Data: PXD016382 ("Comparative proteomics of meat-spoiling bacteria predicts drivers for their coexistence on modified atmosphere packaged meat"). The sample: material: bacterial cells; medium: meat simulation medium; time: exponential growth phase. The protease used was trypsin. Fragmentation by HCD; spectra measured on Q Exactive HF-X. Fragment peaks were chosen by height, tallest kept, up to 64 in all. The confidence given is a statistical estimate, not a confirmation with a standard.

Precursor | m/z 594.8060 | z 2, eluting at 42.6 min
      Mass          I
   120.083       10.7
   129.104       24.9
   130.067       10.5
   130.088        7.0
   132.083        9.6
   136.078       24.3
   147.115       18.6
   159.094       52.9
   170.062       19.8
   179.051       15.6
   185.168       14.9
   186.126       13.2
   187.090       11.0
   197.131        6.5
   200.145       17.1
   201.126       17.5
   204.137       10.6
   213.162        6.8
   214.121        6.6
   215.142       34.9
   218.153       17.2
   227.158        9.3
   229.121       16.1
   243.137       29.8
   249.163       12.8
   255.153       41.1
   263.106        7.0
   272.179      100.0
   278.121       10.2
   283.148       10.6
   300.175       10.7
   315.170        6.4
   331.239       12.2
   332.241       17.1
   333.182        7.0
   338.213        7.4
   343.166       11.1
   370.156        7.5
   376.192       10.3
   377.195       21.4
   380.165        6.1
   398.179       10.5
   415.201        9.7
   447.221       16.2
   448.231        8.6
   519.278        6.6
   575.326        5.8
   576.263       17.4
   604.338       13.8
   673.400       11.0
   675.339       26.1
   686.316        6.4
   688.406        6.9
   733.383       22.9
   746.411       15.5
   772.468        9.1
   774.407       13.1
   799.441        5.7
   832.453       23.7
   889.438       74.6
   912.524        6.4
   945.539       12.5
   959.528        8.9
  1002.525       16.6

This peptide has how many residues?
A total of 10 residues.

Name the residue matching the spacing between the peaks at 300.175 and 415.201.
The difference is 115.026, which corresponds to aspartate (D), residue mass 115.027.

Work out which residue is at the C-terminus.
Lysine (K)

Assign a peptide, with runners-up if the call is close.
WIDVVENEGK
Posterior probability: 0.99

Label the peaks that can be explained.
m/z 147.115: y1
m/z 204.137: y2
m/z 333.182: y3
m/z 447.221: y4
m/z 675.339: y6
m/z 774.407: y7
m/z 889.438: y8
m/z 1002.525: y9
m/z 300.175: b2
m/z 415.201: b3
m/z 129.104: y1-H2O
m/z 130.088: y1-NH3
m/z 186.126: y2-H2O
m/z 315.170: y3-H2O
m/z 272.179: a2
m/z 159.094: imm W
Looks chimeric with: VENVNIMNVR [z=2] - b2 229.121, b3 343.166, y4 519.278, y6 746.411, y8 959.528